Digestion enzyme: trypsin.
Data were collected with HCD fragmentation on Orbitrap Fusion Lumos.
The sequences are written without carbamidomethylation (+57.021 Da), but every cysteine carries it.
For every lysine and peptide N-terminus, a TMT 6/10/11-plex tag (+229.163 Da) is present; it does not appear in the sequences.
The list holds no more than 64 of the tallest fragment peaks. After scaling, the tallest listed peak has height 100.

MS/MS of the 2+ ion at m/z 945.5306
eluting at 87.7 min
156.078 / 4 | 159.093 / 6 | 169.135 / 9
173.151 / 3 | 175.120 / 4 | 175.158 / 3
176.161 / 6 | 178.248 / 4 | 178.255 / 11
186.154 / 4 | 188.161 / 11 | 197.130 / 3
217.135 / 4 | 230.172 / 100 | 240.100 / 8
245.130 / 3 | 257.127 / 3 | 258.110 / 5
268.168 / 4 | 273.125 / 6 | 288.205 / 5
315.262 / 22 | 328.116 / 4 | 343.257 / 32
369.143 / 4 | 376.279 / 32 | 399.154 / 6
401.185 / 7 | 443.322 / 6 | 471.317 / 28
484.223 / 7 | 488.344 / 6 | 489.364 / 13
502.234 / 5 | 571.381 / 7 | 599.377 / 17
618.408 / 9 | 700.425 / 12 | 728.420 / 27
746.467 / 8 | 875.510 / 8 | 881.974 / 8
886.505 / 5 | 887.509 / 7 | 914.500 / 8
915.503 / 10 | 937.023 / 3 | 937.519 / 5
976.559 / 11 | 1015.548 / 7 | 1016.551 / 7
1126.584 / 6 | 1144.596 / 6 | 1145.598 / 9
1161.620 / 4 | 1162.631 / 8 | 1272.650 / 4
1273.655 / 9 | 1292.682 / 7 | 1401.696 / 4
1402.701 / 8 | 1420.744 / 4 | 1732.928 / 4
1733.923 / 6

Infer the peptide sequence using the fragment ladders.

The uncharged mass of the precursor at m/z 945.5306 (2+) is 1889.047 Da.

Here is the y series, read from the C-terminus and starting from water plus a proton (19.018):
y1 376.279: +357.261 = K(+229.16)
y2 489.364: +113.085 = L/I
y3 618.408: +129.044 = E
y4 746.467: +128.059 = Q
y5 875.510: +129.043 = E
y6 976.559: +101.049 = T
y7 1162.631: +186.072 = W
Whole peptide (MH+) minus the last y ion: 727.42 = an unassigned stretch

Starting from a proton (1.007), the b series reads from the N-terminus:
b1 343.257: +342.250 = L/I with the terminal +229.16
b2 471.317: +128.060 = Q
b3 599.377: +128.060 = Q
b4 728.420: +129.043 = E
b5 914.500: +186.080 = W
b6 1015.548: +101.048 = T
b7 1144.596: +129.048 = E
b8 1272.650: +128.054 = Q
b9 1401.696: +129.046 = E
MH+ - H2O - last b ion: 470.35 = tentatively K(+229.16) + L/I, order unknown

LQQEWTEQELK, calculated mass 1889.030 Da, is the peptide that was matched. The mass differences alone cannot distinguish L from I.

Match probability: 0.99
Ion assignments:
159.093 Imm-W
230.172 tag ion
240.100 internal-QE-H2O
257.127 internal-QQ
258.110 internal-QE
315.262 a1
343.257 b1
376.279 y1
443.322 a2
471.317 b2
489.364 y2
571.381 a3
599.377 b3
618.408 y3
700.425 a4
728.420 b4
746.467 y4
875.510 y5
886.505 a5
914.500 b5
937.023 parent-NH3 2+
937.519 parent-NH3 2+ isotope
976.559 y6
1015.548 b6
1016.551 b6 isotope
1126.584 b7-H2O
1144.596 b7
1162.631 y7
1272.650 b8
1401.696 b9